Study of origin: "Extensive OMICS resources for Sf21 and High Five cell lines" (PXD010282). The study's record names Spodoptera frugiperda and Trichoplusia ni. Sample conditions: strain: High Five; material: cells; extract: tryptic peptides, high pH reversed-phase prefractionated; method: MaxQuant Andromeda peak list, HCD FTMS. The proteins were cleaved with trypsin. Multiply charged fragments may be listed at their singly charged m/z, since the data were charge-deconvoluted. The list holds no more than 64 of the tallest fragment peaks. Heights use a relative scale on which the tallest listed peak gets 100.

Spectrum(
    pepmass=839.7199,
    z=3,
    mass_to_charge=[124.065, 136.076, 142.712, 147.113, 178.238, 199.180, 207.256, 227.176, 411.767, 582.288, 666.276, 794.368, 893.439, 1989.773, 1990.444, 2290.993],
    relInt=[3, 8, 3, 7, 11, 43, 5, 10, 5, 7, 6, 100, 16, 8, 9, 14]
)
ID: LLEDEQDRDM[Oxidation]SYIVPDQGSYK, very likely, 90%
Mods: oxidation on M10 | Chemical formula: C107H165N27O41S | Calculated monoisotopic mass: 2516.1377 Da | Mass error: +0.1 ppm | Explained intensity: 83% | Backbone bonds with an ion: 5 of 20 | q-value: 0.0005 | Source protein: Uncharacterized protein LOC113500911 (LOC113500911, A0A7E5WAG9) | Residues: 130-150 | Precursor neutral mass: 2516.138 Da | Order not fixed by the main ion series: E3-I13, P15-D16, Q17-Y20
Ions assigned: 136.076 imm. Y, 147.113 y1, 199.180 a2, 227.176 b2, 582.288 y5, 666.276 b11-NH3(2+), 794.368 y7, 893.439 y8, 2290.993 y19